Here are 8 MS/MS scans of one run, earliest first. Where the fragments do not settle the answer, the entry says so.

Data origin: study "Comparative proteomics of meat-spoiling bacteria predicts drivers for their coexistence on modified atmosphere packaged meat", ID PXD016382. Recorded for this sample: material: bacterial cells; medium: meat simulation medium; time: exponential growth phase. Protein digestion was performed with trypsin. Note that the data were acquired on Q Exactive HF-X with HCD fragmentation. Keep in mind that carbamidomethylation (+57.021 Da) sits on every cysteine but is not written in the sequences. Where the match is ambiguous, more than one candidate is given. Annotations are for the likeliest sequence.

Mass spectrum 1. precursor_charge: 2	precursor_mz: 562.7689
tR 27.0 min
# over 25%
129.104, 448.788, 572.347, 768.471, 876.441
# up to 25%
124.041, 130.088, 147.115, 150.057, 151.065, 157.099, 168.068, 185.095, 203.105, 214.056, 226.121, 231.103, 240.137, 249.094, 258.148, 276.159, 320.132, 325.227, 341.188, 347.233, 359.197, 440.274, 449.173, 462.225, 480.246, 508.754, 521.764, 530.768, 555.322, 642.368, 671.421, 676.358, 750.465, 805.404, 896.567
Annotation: 129.104 is y1-H2O | 130.088 is y1-NH3 | 147.115 is y1 | 185.095 is b2-CH4SO | 249.094 is b2 | 258.148 is y2-H2O | 276.159 is y2 | 320.132 is b3 | 449.173 is b4 | 462.225 is y4 | 530.768 is precursor-CH4SO^2+ | 676.358 is y6 | 805.404 is y7 | 876.441 is y8
Candidate: TM(+15.99)AELTGEEK
Estimated confidence: very high
Lower-ranked matches: n/a
Calculated monoisotopic mass: 1123.5067 Da

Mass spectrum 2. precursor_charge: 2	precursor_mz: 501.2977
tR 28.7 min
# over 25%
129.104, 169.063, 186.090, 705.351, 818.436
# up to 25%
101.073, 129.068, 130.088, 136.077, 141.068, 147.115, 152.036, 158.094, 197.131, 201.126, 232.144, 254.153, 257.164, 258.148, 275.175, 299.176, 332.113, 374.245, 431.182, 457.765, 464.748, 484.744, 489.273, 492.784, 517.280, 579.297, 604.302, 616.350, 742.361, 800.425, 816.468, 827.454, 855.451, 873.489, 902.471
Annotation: 158.094 is y1-NH3 | 232.144 is y2 | 492.784 is precursor-NH3^2+ | 517.280 is y5 | 616.350 is y6 | 816.468 is y8 | 873.489 is y9
Candidate: KGSLVGVEGR
Estimated confidence: high
Lower-ranked matches: n/a
Calculated monoisotopic mass: 1000.5665 Da
Another precursor seems to contribute: GQLTDDVQK [z=2] - 147.115 is y1 | 186.090 is b2 | 275.175 is y2 | 299.176 is b3 | 374.245 is y3 | 489.273 is y4 | 604.302 is y5 | 705.351 is y6 | 818.436 is y7

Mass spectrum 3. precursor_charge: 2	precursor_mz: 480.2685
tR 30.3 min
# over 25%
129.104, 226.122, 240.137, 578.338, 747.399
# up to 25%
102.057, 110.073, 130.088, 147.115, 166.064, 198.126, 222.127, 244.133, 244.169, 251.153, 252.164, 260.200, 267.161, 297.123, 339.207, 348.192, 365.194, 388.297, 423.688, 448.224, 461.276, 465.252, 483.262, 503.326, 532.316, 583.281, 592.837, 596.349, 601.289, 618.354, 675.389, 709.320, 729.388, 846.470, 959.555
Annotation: 102.057 is a1 | 130.088 is y1-NH3 | 147.115 is y1 | 244.133 is y2-NH3 | 297.123 is b3-H2O | 348.192 is y3 | 461.276 is y4 | 532.316 is y5
Candidate: EGQLAISNK
Estimated confidence: high
Lower-ranked matches: n/a
Calculated monoisotopic mass: 958.5084 Da

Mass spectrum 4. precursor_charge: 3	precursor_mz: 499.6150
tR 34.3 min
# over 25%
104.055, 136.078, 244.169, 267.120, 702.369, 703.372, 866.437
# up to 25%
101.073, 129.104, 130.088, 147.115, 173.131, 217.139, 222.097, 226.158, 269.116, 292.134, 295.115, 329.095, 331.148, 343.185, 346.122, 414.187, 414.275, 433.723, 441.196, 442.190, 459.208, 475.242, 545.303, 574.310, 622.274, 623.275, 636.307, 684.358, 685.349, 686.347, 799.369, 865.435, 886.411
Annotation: 104.055 is imm(M) | 130.088 is y1-NH3 | 147.115 is y1 | 217.139 is a2 | 545.303 is y5
Candidate: MIDHTLLKPEATK
Estimated confidence: low
Lower-ranked matches: n/a

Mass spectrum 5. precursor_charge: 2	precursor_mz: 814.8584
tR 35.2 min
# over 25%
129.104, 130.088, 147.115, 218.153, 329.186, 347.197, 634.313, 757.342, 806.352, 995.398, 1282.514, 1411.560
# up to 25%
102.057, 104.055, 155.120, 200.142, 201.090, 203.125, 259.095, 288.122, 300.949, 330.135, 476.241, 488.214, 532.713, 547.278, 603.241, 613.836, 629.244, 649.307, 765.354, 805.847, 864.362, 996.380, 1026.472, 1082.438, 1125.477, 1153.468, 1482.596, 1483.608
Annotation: 102.057 is imm(E) | 104.055 is imm(M) | 129.104 is y1-H2O | 130.088 is y1-NH3 | 147.115 is y1 | 200.142 is y2-H2O | 201.090 is int AE | 218.153 is y2 | 259.095 is int EE | 288.122 is int SAE | 329.186 is y3-H2O | 330.135 is int AEE | 347.197 is y3 | 476.241 is y4 | 488.214 is b4 | 532.713 is b9-H2O^2+ | 547.278 is y5 | 603.241 is b5 | 634.313 is y6 | 649.307 is y11^2+ | 757.342 is y13^2+ | 765.354 is y7 | 805.847 is precursor-H2O^2+ | 806.352 is precursor-H2O^2+ iso1 | 864.362 is b7 | 995.398 is b8 | 1026.472 is y9 | 1082.438 is b9 | 1125.477 is a10 | 1153.468 is b10 | 1282.514 is b11 | 1411.560 is b12 | 1482.596 is b13 | 1483.608 is b13 iso1
Candidate: DTDRDNFMSAEEAK
Estimated confidence: very high
Lower-ranked matches: n/a
Calculated monoisotopic mass: 1627.6784 Da

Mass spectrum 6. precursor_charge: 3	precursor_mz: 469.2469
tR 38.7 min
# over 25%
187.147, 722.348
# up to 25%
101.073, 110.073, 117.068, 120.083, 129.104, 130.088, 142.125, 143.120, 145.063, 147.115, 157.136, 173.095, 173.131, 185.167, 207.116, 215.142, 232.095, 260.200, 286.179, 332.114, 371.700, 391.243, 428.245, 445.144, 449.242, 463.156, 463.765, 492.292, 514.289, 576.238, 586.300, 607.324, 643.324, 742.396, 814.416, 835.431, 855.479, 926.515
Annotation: 110.073 is imm(H) | 117.068 is a2 | 120.083 is imm(F) | 129.104 is y1-H2O | 130.088 is y1-NH3 | 145.063 is b2 | 147.115 is y1 | 232.095 is b3 | 286.179 is int TAL | 371.700 is y8^2+ | 428.245 is y9^2+ | 449.242 is y5 | 463.765 is y10^2+ | 514.289 is y11^2+ | 586.300 is y6 | 643.324 is y7 | 742.396 is y8 | 855.479 is y9 | 926.515 is y10
Candidate: SGSFTALVGHTGSGK
Estimated confidence: very high
Lower-ranked matches: n/a
Calculated monoisotopic mass: 1404.6997 Da

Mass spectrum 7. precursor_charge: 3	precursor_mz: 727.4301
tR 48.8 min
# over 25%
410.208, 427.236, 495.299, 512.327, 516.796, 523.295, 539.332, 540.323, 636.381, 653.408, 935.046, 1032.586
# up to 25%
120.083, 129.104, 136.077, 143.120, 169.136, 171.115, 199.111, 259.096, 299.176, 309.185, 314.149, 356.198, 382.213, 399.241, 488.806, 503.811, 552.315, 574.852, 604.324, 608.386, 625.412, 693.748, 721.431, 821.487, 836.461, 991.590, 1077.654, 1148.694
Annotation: 120.083 is imm(F) | 129.104 is y1-H2O | 171.115 is a2 | 199.111 is b2 | 495.299 is b10-NH3^2+ | 503.811 is b10^2+ | 516.796 is y9^2+ | 539.332 is b11^2+ | 552.315 is y10^2+ | 574.852 is b12^2+ | 693.748 is y20^3+ | 721.431 is y6 | 836.461 is y7 | 935.046 is y18^2+ | 991.590 is y19^2+ | 1032.586 is y9 | 1077.654 is b11 | 1148.694 is b12
Candidate: TPITVRPGALAAPVDFEAVKK
Estimated confidence: high
Lower-ranked matches: n/a
Calculated monoisotopic mass: 2179.2365 Da

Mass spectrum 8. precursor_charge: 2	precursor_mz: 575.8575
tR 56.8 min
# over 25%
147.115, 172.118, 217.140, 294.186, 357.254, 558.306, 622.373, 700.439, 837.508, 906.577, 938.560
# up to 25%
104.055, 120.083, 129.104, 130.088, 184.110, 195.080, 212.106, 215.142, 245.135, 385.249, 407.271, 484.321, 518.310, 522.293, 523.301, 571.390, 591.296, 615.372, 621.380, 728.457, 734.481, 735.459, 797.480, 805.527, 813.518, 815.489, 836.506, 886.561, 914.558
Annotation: 104.055 is imm(M) | 129.104 is y1-H2O | 130.088 is y1-NH3 | 147.115 is y1 | 217.140 is a2 | 245.135 is b2 | 385.249 is int TAIV | 734.481 is y6 | 805.527 is y7 | 906.577 is y8
Candidate: MITAIVVLYK
Estimated confidence: high
Lower-ranked matches: n/a
Calculated monoisotopic mass: 1149.6832 Da